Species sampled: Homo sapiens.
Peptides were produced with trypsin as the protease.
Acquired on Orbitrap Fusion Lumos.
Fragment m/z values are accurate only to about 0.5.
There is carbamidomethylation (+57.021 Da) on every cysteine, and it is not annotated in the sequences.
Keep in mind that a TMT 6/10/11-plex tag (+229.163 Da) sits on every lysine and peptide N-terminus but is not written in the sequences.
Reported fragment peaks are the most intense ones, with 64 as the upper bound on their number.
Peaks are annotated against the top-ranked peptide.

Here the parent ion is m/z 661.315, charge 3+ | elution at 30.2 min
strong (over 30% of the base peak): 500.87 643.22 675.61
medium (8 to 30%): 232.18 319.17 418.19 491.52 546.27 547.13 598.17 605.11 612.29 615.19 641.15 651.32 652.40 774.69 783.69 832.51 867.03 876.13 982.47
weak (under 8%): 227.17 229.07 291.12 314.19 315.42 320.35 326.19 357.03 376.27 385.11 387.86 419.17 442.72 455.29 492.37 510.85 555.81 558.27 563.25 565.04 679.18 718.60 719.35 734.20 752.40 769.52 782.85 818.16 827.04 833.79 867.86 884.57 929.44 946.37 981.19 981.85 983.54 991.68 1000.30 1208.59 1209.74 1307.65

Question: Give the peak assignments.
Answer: 232.18 y2, 319.17 y3, 418.19 y4, 546.27 y5, 675.61 y6, 387.86 y7²⁺, 500.87 y9²⁺, 558.27 y10²⁺, 752.40 b4, 982.47 b6, 1208.59 b8, 605.11 b8²⁺, 1307.65 b9, 782.85 b11²⁺, 832.51 b12²⁺, 876.13 b13²⁺, 769.52 b5-H3PO4, 884.57 b6-H3PO4, 491.52 b7-H3PO4²⁺, 555.81 b8-H3PO4²⁺, 783.69 b12-H3PO4²⁺, 827.04 b13-H3PO4²⁺, 867.03 b13-H2O²⁺, 419.17 y4+i

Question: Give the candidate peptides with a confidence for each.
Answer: ELS[+79.9663]LDDPEVEQVSGR [0.99]

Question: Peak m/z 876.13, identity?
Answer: Ion b13²⁺ is the peak at m/z 876.13: the first 13 residues (ELSLDDPEVEQVS), charge 2+.

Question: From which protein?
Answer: Alanyl-tRNA editing protein Aarsd1 (AARSD1, Q9BTE6), residues 172 to 186.

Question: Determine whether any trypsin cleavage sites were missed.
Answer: Zero missed sites.

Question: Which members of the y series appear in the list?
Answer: y2, y3, y4, y5, y6, y7, y9 and y10.